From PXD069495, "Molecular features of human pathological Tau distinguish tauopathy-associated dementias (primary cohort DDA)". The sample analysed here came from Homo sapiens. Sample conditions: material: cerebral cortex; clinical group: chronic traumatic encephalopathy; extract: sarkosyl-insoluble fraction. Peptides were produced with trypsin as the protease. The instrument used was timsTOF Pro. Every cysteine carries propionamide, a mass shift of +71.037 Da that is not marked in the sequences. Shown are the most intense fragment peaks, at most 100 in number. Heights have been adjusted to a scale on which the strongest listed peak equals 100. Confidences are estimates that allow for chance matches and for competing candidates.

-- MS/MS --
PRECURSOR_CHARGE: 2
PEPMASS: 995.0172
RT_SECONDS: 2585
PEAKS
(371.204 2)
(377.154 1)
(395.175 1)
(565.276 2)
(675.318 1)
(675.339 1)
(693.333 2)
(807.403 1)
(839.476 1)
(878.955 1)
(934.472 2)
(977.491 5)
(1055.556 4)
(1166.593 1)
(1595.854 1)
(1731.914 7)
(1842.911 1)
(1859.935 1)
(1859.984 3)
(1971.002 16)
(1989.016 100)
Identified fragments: 371.204 y3 | 839.476 y7 | 1055.556 y9 | 1731.914 y15 | 1859.984 y16 | 565.276 b5 | 693.333 b6 | 934.472 b8 | 1842.911 b16 | 1166.593 y10-NH3 | 377.154 b3-H2O | 675.318 b6-H2O | 1989.016 prec
Plausible peptides: {"EQHGLQLQSEINQLHSK": 0.99}
Mass error: +6.2 ppm
Cleavages seen: 8 of 16
From protein: Early endosome antigen 1 (EEA1, Q15075)
Protein positions: 406-422
Organism: Homo sapiens
Residues whose order the peaks leave open: H3-L5, L7-Q8, S9-E10, I11-L14, H15-S16